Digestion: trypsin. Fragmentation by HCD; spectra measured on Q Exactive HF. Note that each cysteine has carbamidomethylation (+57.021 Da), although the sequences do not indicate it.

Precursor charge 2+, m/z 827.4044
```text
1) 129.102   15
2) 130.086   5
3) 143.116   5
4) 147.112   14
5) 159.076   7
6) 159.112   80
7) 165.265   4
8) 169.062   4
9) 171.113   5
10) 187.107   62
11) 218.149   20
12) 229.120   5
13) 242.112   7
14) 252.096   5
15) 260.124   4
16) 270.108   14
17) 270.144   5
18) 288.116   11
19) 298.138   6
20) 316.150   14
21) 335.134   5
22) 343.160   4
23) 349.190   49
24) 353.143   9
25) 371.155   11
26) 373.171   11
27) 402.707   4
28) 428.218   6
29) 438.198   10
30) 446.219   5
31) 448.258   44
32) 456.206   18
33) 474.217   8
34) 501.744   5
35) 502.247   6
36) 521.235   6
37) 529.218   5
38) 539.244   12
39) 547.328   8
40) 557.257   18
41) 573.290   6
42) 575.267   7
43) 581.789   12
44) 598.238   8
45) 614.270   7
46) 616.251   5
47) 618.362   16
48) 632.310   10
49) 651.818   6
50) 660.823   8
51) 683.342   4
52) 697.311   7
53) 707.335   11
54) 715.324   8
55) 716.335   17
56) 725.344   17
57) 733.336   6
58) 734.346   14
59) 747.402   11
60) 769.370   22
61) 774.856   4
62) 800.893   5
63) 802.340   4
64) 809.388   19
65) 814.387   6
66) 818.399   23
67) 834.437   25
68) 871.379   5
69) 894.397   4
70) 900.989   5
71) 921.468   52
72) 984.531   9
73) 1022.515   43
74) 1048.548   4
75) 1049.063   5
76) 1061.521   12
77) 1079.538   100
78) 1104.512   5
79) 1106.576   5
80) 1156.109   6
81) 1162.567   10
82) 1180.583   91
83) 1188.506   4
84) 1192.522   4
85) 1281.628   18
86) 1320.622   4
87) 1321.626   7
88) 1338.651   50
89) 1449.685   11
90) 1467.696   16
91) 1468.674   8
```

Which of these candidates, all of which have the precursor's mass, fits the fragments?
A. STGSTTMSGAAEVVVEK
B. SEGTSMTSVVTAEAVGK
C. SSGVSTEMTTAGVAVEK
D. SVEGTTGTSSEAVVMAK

D fits best. How many b and y ions match? 1 for A, 1 for B, 1 for C and 22 for D.

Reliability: firm, 99%
Ions assigned: 147.112 (y1 +K); 218.149 (y2 +A); 349.190 (y3 +M); 448.258 (y4 +V); 547.328 (y5 +V); 618.362 (y6 +A); 747.402 (y7 +E); 834.437 (y8 +S); 921.468 (y9 +S); 1022.515 (y10 +T); 1079.538 (y11 +G); 1180.583 (y12 +T); 1281.628 (y13 +T); 1338.651 (y14 +G); 1467.696 (y15 +E); 734.346 (y15++); 187.107 (b2 +SV); 316.150 (b3 +E); 373.171 (b4 +G); 474.217 (b5 +T); 575.267 (b6 +T); 733.336 (b8 +GT); 129.102 (y1-H2O); 130.086 (y1-NH3); 1061.521 (y11-H2O); 1162.567 (y12-H2O); 581.789 (y12-H2O++); 632.310 (y13-H2O++); 1321.626 (y14-NH3); 660.823 (y14-H2O++); 1449.685 (y15-H2O); 725.344 (y15-H2O++); 298.138 (b3-H2O); 456.206 (b5-H2O); 557.257 (b6-H2O); 614.270 (b7-H2O); 715.324 (b8-H2O); 159.112 (a2); 818.399 (precursor-H2O++); 143.116 (int AV-CO); 159.076 (int GT); 171.113 (int AV); 229.120 (int VE); 242.112 (int GTT-H2O); 260.124 (int GTT); 270.108 (int EGT-H2O); 288.116 (int EGT)